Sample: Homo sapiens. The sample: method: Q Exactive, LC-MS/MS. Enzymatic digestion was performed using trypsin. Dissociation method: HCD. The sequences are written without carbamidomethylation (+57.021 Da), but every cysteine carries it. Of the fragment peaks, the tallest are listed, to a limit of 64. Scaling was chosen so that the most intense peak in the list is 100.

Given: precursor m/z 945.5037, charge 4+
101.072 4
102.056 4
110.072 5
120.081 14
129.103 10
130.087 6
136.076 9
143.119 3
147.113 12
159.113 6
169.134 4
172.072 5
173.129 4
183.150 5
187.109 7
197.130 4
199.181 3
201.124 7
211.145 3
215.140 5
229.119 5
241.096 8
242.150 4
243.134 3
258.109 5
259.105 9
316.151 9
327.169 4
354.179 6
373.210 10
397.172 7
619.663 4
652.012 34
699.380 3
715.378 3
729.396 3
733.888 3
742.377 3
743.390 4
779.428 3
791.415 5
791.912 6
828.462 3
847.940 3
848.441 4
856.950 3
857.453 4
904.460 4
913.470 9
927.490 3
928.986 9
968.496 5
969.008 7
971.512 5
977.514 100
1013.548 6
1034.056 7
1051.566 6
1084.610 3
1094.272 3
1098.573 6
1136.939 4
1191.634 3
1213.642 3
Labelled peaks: 147.11 y1 | 373.21 y3 | 187.11 y3(2+) | 715.38 y6 | 828.46 y7 | 779.43 y14(2+) | 928.99 y17(2+) | 619.66 y17(3+) | 977.51 y18(2+) | 652.01 y18(3+) | 1034.06 y19(2+) | 1098.57 y20(2+) | 1191.63 y22(2+) | 172.07 b2 | 259.11 b3 | 742.38 b7 | 699.38 b13(2+) | 856.95 b16(2+) | 129.10 y1-H2O | 130.09 y1-NH3 | 969.01 y18-NH3(2+) | 241.10 b3-H2O | 354.18 b4-H2O | 733.89 b14-H2O(2+) | 847.94 b16-H2O(2+) | 848.44 b16-NH3(2+) | 173.13 SL-CO internal | 183.15 IP-CO internal | 201.12 SL internal | 211.15 IP internal | 215.14 EI-CO internal | 229.12 VE internal | 242.15 LQ internal | 243.13 EI internal | 258.11 QE internal | 316.15 SVE internal | 397.17 PPSD internal | 101.07 Q immonium | 102.06 E immonium | 857.45 b16(2+) iso1
Proposed peptide: GNSLQEILERTGVSVEIPPSDSISETVILRGEPEK
Confidence in the match: fairly high, 90%
Modifications: none
Calculated mass: 3777.9636 Da
Precursor mass error: +5.8 ppm
Matched intensity: 73%
Source protein: Vigilin (HDLBP, Q00341)
Species: Homo sapiens
Precursor neutral mass: 3777.986 Da
Order not shown by the fragments: G1-N2, L4-I7, L8-V13, S14-V15, P19-D21, S22-I28, R30-E32, P33-E34